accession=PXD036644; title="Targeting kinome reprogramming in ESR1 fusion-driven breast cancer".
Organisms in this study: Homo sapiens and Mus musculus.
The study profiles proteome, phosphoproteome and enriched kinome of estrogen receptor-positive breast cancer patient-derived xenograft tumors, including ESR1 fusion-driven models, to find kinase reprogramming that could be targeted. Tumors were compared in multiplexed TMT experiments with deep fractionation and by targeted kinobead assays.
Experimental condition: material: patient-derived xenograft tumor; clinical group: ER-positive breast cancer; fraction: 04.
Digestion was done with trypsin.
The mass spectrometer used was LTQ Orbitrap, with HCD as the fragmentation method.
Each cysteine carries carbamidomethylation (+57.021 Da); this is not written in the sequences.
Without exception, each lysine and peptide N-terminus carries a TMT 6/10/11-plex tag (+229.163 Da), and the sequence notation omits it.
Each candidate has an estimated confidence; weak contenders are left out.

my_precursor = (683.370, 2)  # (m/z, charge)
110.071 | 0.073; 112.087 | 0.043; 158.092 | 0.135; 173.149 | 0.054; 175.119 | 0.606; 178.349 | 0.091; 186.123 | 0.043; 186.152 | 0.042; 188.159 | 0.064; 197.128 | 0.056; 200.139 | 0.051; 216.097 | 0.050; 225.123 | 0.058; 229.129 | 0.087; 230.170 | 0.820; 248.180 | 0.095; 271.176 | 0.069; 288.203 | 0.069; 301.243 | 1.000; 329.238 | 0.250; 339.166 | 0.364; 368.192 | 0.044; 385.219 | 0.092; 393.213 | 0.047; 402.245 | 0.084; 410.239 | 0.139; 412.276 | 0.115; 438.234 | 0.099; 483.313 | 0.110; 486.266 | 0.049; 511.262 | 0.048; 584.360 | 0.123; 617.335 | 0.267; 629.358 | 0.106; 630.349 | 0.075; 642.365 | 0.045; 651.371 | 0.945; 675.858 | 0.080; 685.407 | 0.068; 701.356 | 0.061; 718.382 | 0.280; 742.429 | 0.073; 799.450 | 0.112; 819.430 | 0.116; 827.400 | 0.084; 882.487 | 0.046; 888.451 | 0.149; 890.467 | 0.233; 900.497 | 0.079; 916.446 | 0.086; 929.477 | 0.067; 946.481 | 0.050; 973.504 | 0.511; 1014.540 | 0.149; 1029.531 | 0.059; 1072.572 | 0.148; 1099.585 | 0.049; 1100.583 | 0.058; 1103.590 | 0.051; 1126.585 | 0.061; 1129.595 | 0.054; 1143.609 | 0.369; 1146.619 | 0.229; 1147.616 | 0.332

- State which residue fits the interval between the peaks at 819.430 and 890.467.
  The gap amounts to 71.037; the matching residue is alanine (A) at residue mass 71.037.

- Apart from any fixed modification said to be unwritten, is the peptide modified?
  Yes, oxidation on M2.

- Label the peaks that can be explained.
  175.119 y1 +R, 288.203 y2 +L, 402.245 y3 +N, 617.335 y6 +GGT, 718.382 y7 +T, 819.430 y8 +T, 890.467 y9 +A, 329.238 b1 +V, 158.092 y1-17, 271.176 y2-17, 385.219 y3-17, 486.266 y4-17, 701.356 y7-17, 973.504 y10-64, 412.276 b2-64, 483.313 b3-64, 584.360 b4-64, 630.349 b4-18, 685.407 b5-64, 742.429 b6-64, 799.450 b7-64, 900.497 b8-64, 946.481 b8-18, 1014.540 b9-64, 301.243 a1, 651.371 parent-64(2+), 216.097 internal TGG, 112.087 imm. R-17, 230.170 intact tag

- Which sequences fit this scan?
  {"VM(+15.99)ATTGGTNLR": 0.99}